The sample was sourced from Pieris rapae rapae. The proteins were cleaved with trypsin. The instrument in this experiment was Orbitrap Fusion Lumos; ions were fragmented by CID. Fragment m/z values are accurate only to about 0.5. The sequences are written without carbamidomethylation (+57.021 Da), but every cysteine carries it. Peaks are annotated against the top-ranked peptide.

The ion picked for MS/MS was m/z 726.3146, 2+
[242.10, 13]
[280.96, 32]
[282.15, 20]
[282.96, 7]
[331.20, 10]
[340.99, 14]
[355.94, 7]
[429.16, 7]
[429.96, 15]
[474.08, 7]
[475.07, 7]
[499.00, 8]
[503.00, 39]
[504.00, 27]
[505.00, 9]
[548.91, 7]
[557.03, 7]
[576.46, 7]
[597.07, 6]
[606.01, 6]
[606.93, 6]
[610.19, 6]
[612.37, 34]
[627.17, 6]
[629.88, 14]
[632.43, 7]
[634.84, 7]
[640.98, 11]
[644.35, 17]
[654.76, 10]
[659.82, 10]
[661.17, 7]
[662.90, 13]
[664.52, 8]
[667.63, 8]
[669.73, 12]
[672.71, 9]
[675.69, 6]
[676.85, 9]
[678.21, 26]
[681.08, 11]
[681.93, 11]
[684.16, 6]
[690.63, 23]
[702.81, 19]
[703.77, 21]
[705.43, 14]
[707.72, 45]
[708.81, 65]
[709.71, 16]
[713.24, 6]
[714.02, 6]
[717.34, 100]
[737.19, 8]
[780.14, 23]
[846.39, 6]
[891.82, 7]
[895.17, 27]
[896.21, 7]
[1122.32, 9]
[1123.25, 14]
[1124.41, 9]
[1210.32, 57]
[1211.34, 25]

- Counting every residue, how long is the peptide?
  Peptide length = 12 residues.

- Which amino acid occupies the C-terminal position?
  Arginine (R).

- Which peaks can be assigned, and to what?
  242.10 b2
331.20 y3
474.08 y4-NH3
557.03 b5
669.73 y11 2+
717.34 precursor-H2O 2+
780.14 y6
895.17 y7
896.21 y7 13C
1123.25 y9
1124.41 y9 13C
1210.32 y10
1211.34 y10 13C

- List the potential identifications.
  1. IQSDLDCECGVR (0.99)

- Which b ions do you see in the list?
  b2 and b5.